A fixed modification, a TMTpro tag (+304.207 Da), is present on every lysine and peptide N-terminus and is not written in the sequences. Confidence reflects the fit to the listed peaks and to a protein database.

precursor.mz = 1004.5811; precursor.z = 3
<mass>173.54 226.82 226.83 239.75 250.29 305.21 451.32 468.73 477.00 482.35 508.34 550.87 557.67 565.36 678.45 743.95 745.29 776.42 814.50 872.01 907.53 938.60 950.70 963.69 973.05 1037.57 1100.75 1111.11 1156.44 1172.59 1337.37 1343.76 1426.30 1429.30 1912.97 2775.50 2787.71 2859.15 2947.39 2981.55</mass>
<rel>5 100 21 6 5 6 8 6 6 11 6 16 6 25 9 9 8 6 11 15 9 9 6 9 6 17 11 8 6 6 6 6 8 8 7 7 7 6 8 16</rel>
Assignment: KIIHPMGEIDAMEFLINK
Confidence: very high
Modified residues: only the fixed ones
Matched intensity: 38%
Precursor neutral mass: 3010.721 Da
What each peak is: 305.21 [cleaved tag] | 451.32 [y1] | 482.35 [b3(2+)] | 550.87 [b4(2+)] | 565.36 [y2] | 678.45 [y3] | 814.50 [b9(2+)] | 872.01 [b10(2+)] | 907.53 [b11(2+)] | 938.60 [y5] | 963.69 [b3] | 973.05 [b12(2+)] | 1037.57 [b13(2+)] | 1100.75 [b4] | 1111.11 [b14(2+)]

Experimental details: The protease used was trypsin. The spectra were recorded on Orbitrap Fusion Lumos.